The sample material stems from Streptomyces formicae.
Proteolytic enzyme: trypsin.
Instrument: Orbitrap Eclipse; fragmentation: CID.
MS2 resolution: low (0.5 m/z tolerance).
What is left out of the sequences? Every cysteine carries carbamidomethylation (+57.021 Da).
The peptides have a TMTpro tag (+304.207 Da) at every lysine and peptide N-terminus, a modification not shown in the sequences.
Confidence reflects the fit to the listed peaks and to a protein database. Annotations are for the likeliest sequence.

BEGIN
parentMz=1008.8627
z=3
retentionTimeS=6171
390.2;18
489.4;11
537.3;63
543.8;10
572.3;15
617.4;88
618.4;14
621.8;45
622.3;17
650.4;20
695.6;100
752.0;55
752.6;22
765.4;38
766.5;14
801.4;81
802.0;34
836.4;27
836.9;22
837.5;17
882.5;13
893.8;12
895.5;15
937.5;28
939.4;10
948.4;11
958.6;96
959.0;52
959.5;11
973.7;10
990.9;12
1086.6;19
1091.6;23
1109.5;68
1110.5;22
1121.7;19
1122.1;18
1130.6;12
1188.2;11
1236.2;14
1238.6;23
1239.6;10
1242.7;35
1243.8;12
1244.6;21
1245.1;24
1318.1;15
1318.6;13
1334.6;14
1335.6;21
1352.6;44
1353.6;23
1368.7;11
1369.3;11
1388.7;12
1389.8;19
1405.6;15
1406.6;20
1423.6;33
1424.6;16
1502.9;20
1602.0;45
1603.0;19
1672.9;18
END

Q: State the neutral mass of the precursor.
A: The calculation (m/z − 1.00728) × 3 returns 3023.566 Da.

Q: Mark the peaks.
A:
- b11(2+), 695.6
- b16(2+), 958.6
- b3, 617.4
- b13(2+), 801.4
- y11, 1109.5
- y5, 537.3
- b12(2+), 752.0
- b13, 1602.0
- y13, 1352.6
- y7, 765.4
- b10, 1242.7
- y14, 1423.6
- y9, 937.5
- y8, 836.4
- b22(2+), 1245.1
- y11-H2O, 1091.6
- y13+i, 1353.6
- y12, 1238.6
- b14(2+), 836.9
- y11+i, 1110.5
- y13-NH3, 1335.6
- b12, 1502.9
- y6, 650.4
- b13+i, 1603.0
- b11, 1389.8
- b20-H2O(2+), 1121.7
- b8, 1086.6
- y4, 390.2
- b14, 1672.9
- y14+i, 1424.6
- b23(2+), 1318.1
- y14-H2O, 1405.6
- y13-H2O, 1334.6
- b3+i, 618.4
- y7+i, 766.5
- b6, 882.5
- b20(2+), 1130.6
- b10+i, 1243.8
- b24(2+), 1368.7
- b21(2+), 1188.2
- b2, 489.4
- y12+i, 1239.6

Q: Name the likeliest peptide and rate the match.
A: LAQPPAGFGVFLVANEDGTADIFTGGR
P(correct): 0.99

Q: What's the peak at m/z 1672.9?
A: The ion b14 gives the peak at m/z 1672.9; it corresponds to the first 14 residues (LAQPPAGFGVFLVA), charge 1+.